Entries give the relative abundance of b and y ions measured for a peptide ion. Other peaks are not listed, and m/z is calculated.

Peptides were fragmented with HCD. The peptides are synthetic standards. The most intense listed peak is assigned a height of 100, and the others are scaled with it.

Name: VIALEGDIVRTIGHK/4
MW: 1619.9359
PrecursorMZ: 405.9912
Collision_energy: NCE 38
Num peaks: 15
147.113 31 y1
213.160 100 b2
284.197 76 b3
341.193 15 y3
356.217 3 y6 2+
397.281 5 b4
405.751 18 y7 2+
454.277 4 y4
462.293 13 y8 2+
519.806 4 y9 2+
548.317 9 y10 2+
612.838 4 y11 2+
711.426 7 y6
810.494 8 y7
1095.627 4 y10

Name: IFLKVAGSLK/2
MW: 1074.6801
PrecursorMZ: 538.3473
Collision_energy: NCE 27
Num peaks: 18
147.113 24 y1
260.197 6 y2
261.160 93 b2
347.229 2 y3
351.729 6 y7 2+
374.244 15 b3
404.250 11 y4
408.271 60 y8 2+
475.287 25 y5
481.805 100 y9 2+
502.339 4 b4
574.356 56 y6
601.407 9 b5
672.444 4 b6
702.451 51 y7
815.535 79 y8
929.582 7 b9
962.603 12 y9

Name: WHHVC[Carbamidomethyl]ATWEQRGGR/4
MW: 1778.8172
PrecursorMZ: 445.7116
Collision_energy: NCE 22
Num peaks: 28
175.119 1 y1
231.106 1 b3 2+
280.640 3 b4 2+
287.164 40 y5 2+
289.162 1 y3
296.819 1 y7 3+
324.146 6 b2
330.502 4 y8 3+
351.686 9 y6 2+
360.655 12 b5 2+
396.174 7 b6 2+
407.524 8 y10 3+
440.547 26 y11 3+
444.725 38 y7 2+
446.698 32 b7 2+
461.204 24 b3
486.234 22 y12 3+
495.249 40 y8 2+
530.768 63 y9 2+
531.920 100 y13 3+
535.909 2 b13 3+
539.737 3 b8 2+
560.273 4 b4
604.259 6 b9 2+
610.783 45 y10 2+
660.317 10 y11 2+
728.847 3 y12 2+
791.341 1 b6

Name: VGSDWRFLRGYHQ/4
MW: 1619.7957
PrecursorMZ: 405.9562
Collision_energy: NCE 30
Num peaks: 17
147.076 56 y1
157.097 7 b2
244.129 1 b3
284.135 4 y2
359.156 4 b4
421.556 42 y9 3+
459.899 4 y10 3+
460.741 2 y7 2+
488.909 11 y11 3+
504.220 2 y4
507.916 100 y12 3+
538.791 4 y8 2+
559.299 25 b9 2+
631.831 5 y9 2+
660.321 6 y5
669.341 3 b11 2+
689.344 26 y10 2+

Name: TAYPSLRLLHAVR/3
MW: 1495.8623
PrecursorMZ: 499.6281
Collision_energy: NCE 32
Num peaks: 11
173.092 13 b2
175.119 7 y1
336.155 1 b3
345.224 2 y3
482.283 3 y4
489.322 1 y8 2+
532.838 10 y9 2+
581.364 100 y10 2+
662.896 51 y11 2+
698.415 12 y12 2+
708.452 1 y6

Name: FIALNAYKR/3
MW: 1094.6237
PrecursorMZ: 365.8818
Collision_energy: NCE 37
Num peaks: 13
175.119 68 y1
261.160 4 b2
269.161 7 y4 2+
303.214 16 y2
326.182 8 y5 2+
332.197 3 b3
382.724 3 y6 2+
418.243 2 y7 2+
466.277 35 y3
537.314 51 y4
651.357 100 y5
764.441 20 y6
835.478 12 y7

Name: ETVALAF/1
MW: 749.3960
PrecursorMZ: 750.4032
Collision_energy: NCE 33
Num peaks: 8
166.086 7 y1
231.098 24 b2
237.123 21 y2
330.166 74 b3
350.207 5 y3
401.203 100 b4
514.287 12 b5
585.324 7 b6

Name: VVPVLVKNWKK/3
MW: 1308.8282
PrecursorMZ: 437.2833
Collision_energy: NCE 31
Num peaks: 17
147.113 25 y1
199.144 25 b2
275.208 4 y2
288.169 1 y4 2+
296.197 1 b3
352.216 1 y5 2+
401.750 3 y6 2+
458.292 22 y7 2+
461.287 4 y3
507.827 16 y8 2+
556.353 100 y9 2+
575.330 12 y4
605.887 4 y10 2+
703.425 12 y5
802.493 13 y6
915.577 24 y7
1014.646 4 y8

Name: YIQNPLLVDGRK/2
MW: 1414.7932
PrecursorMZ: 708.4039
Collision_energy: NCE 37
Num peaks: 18
147.113 3 y1
277.155 20 b2
303.214 1 y2
344.211 1 y6 2+
360.235 61 y3
405.213 15 b3
449.279 8 y8 2+
475.262 18 y4
506.301 2 y9 2+
519.256 3 b4
570.330 1 y10 2+
574.331 25 y5
616.309 1 b5
687.415 30 y6
800.499 12 y7
897.552 100 y8
1011.595 42 y9
1139.653 23 y10

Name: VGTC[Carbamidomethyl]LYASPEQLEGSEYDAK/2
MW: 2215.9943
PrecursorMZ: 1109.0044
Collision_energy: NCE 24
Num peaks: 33
147.113 3 y1
218.150 12 y2
258.145 2 b3
333.177 7 y3
418.175 5 b4
496.240 8 y4
531.260 13 b5
625.283 4 y5
683.312 1 y12 2+
694.323 18 b6
712.315 5 y6
765.360 21 b7
769.336 21 y7
852.392 17 b8
898.379 14 y8
980.436 3 y17 2+
1011.463 12 y9
1030.959 3 y18 2+
1078.487 4 b10
1139.521 6 y10
1206.546 4 b11
1268.564 3 y11
1319.630 6 b12
1365.617 100 y12
1448.673 4 b13
1452.649 67 y13
1505.694 3 b14
1523.686 49 y14
1686.749 29 y15
1721.769 1 b16
1799.833 7 y16
1884.832 1 b17
1999.859 1 b18